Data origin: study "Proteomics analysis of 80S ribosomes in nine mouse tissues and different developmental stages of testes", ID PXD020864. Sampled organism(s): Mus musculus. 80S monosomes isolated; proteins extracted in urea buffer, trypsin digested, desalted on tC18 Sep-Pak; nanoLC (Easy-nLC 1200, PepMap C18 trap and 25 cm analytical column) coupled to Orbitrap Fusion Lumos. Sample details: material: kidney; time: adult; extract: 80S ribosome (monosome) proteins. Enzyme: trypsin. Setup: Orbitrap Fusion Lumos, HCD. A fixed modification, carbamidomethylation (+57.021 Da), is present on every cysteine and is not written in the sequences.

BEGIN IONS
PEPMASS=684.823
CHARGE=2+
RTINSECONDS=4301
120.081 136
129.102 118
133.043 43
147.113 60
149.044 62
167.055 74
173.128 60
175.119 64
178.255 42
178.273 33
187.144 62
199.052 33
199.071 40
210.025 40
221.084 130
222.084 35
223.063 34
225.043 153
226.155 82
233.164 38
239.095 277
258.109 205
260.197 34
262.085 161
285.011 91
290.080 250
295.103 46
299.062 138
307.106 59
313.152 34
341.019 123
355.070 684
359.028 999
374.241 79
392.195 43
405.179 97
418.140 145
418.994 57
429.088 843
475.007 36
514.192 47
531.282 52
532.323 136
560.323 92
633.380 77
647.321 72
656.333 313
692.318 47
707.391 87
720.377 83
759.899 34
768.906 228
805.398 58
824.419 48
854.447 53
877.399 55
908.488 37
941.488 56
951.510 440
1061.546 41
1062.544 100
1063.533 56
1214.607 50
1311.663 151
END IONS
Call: CEQPFFWNIK
Assignment confidence: almost certain
Mods: only the fixed ones | Monoisotopic mass: 1367.6332 Da | Bond coverage: 8 of 9 | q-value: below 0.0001 | Protein match: WD repeat and FYVE domain-containing protein 1 (Wdfy1, E9Q4P1) | Residues: 290-299 | Species: Mus musculus | Observed mass: 1367.631 Da | Order not shown by the fragments: C1-E2
Peak annotations: {"120.081": "imm F", "129.102": "y1-H2O", "133.043": "a1", "147.113": "y1", "260.197": "y2", "262.085": "a2", "290.080": "b2", "374.241": "y3", "392.195": "internal PFF", "418.140": "b3", "560.323": "y4", "692.318": "internal PFFWN", "707.391": "y5", "854.447": "y6", "951.510": "y7", "1062.544": "y8-NH3"}